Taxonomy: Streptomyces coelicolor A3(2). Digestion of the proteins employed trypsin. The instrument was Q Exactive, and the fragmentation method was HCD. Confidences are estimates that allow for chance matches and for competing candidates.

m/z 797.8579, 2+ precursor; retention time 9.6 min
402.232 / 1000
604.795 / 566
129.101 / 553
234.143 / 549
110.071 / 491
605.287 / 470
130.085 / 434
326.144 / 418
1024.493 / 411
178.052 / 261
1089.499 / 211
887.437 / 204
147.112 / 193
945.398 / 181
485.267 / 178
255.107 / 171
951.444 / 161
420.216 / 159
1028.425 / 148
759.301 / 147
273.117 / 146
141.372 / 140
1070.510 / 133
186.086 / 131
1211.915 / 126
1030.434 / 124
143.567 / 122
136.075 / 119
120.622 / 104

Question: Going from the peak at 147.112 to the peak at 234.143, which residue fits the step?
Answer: The gap equals 87.031 and corresponds to serine (S), which has a residue mass of 87.032.

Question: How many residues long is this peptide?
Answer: The peptide is 15 residues long.

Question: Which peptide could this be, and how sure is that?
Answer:
1. ANSAYHDSVTM(ox)PASK - 99%

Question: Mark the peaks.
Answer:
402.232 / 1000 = y4+
604.795 / 566 = n/a
129.101 / 553 = y1-H2O+
234.143 / 549 = y2+
110.071 / 491 = immonium H
605.287 / 470 = n/a
130.085 / 434 = y1-NH3+
326.144 / 418 = b4-H2O+
1024.493 / 411 = y10-CH4SO+
178.052 / 261 = n/a
1089.499 / 211 = n/a
887.437 / 204 = y9-CH4SO+
147.112 / 193 = y1+
945.398 / 181 = b9+
485.267 / 178 = y5-CH4SO+
255.107 / 171 = b3-H2O+
951.444 / 161 = y9+
420.216 / 159 = n/a
1028.425 / 148 = n/a
759.301 / 147 = b7+
273.117 / 146 = b3+
141.372 / 140 = n/a
1070.510 / 133 = n/a
186.086 / 131 = b2+
1211.915 / 126 = n/a
1030.434 / 124 = n/a
143.567 / 122 = n/a
136.075 / 119 = immonium Y
120.622 / 104 = n/a

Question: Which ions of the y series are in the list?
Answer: y1, y2, y4 and y9.